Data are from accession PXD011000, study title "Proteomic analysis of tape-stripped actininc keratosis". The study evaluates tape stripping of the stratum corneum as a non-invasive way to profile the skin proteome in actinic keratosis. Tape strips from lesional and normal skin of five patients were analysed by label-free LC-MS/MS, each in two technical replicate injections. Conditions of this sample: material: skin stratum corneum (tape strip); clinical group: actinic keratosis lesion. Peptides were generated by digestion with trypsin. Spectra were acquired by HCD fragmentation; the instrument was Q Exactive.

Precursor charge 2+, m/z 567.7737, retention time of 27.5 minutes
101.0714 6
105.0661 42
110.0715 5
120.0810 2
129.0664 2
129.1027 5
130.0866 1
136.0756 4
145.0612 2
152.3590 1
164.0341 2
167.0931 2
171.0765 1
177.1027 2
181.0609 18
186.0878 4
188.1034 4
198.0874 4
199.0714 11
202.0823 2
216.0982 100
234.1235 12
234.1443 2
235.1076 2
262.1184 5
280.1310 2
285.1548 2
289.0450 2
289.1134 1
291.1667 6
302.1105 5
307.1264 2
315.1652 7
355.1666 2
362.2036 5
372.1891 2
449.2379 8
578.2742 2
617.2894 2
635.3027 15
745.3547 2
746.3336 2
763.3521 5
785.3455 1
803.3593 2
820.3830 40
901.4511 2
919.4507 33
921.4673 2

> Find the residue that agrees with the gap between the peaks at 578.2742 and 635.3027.
Gap: 57.0285 | Match: glycine (G) | Residue mass: 57.0215

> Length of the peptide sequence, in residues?
12 residues in total.

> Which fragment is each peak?
ion	m/z
b2	216.0982
y9	820.3830
y10	919.4507
y7	635.3027
b2-NH3	199.0714
y5	449.2379
b3	315.1652
imm Q	101.0714
y3	291.1667
y8	763.3521
y1-H2O	129.1027
y4	362.2036
internal-GQ	186.0878
b2-H2O	198.0874
a2	188.1034
y2	234.1443
y8-NH3	746.3336
y9-NH3	803.3593
internal-AG	129.0664
y10-H2O	901.4511
y6	578.2742
internal-GS	145.0612
b4	372.1891
y7-H2O	617.2894
internal-QVG	285.1548
y8-H2O	745.3547
b4-NH3	355.1666
y1-NH3	130.0866

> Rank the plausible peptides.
{"SQVGQGESAGSK": "99%"}

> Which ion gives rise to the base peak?
The ion at m/z 216.0982 is b2, corresponding to the first 2 residues (SQ), charge 1+.

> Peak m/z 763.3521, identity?
It is y8 at m/z 763.3521: the last 8 residues (QGESAGSK), charge 1+.

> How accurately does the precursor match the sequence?
Using the theoretical m/z of 567.7729, one obtains an error of +1.4 ppm.